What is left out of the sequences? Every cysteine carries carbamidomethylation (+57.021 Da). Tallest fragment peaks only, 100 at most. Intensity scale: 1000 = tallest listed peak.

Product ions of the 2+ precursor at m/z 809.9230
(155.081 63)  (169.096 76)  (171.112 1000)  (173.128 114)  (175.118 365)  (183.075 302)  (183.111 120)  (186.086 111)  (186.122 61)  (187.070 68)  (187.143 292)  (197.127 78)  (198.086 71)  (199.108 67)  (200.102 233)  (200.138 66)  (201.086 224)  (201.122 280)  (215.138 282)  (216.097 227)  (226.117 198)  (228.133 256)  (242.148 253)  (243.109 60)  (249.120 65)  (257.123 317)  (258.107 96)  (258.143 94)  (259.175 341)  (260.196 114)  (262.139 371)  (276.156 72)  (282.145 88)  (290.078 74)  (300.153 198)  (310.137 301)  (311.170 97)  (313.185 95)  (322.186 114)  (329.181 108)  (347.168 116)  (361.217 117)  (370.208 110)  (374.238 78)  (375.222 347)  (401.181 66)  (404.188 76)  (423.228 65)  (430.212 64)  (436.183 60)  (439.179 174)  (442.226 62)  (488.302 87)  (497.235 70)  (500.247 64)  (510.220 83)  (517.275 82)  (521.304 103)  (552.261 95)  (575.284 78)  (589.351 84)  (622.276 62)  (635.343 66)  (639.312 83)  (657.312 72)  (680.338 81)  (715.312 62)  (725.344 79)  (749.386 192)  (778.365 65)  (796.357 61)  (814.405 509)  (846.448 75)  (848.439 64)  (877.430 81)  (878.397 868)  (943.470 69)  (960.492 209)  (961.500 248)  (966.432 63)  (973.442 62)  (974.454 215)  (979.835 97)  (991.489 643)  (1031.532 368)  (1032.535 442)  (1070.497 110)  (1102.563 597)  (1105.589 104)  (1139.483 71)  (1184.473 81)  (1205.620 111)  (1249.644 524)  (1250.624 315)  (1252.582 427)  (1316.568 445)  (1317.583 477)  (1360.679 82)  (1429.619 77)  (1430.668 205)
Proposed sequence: LGAQFAANEQTIIDK
ID confidence: 99%
PTMs: none
Chemical formula: C71H115N19O24
Theoretical neutral mass: 1617.8362 Da
Bond coverage: 11 of 14
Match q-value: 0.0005
Measured neutral mass: 1617.831 Da
Residues whose order the peaks leave open: L1-G2, E9-Q10, D14-K15
Ions assigned: b2 at 171.112, b3 at 242.148, internal-GAQ at 257.123, y2 at 262.139, internal-AQF at 347.168, b4 at 370.208, y3 at 375.222, internal-GAQF at 404.188, y4 at 488.302, b5-NH3 at 500.247, b5 at 517.275, y5 at 589.351, y12-H2O++ at 680.338, y7 at 846.448, y8-NH3 at 943.470, y8 at 960.492, y8 iso1 at 961.500, y9 at 1031.532, y9 iso1 at 1032.535, y10 at 1102.563, y11 at 1249.644, y12-NH3 at 1360.679
Looks chimeric with: IAQEVYGYDVGGTPPSSPVDDEK [z=3] - y2 at 276.156, b3 at 313.185, b4 at 442.226, y9 at 973.442, y10 at 1070.497, b12 at 1252.582

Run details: The proteins underwent trypsin digestion. These are HCD spectra acquired on Q Exactive.